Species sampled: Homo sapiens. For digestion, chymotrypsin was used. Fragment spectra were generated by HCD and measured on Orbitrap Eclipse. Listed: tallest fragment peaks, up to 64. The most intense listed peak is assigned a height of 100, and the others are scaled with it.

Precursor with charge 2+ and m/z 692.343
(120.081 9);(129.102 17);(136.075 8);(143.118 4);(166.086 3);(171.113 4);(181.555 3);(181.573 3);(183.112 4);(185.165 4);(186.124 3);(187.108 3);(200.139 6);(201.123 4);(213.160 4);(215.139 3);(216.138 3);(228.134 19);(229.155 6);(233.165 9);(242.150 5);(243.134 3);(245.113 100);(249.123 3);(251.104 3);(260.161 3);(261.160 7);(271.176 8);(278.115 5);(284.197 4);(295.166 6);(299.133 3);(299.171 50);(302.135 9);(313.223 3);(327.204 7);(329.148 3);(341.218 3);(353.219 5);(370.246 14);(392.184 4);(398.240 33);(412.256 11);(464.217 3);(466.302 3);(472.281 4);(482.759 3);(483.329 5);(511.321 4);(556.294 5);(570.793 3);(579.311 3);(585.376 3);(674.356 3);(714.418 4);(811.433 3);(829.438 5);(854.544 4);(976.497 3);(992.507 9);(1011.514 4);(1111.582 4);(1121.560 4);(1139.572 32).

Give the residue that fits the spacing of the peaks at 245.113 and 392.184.
Difference 147.071, in line with phenylalanine (F) (residue mass 147.068).

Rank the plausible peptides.
AGKSKIEDYFPE
Est. probability: 0.99
Close rivals: none in contention

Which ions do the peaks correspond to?
120.081: immonium F
136.075: immonium Y
245.113: y2
392.184: y3
472.281: b5
585.376: b6
714.418: b7
811.433: b8-H2O
829.438: b8
992.507: b9
1111.582: a10
1121.560: b10-H2O
1139.572: b10

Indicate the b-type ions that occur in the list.
b5, b6, b7, b8, b9 and b10.

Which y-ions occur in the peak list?
y2 and y3.

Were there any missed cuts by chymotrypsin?
1, located after Y9.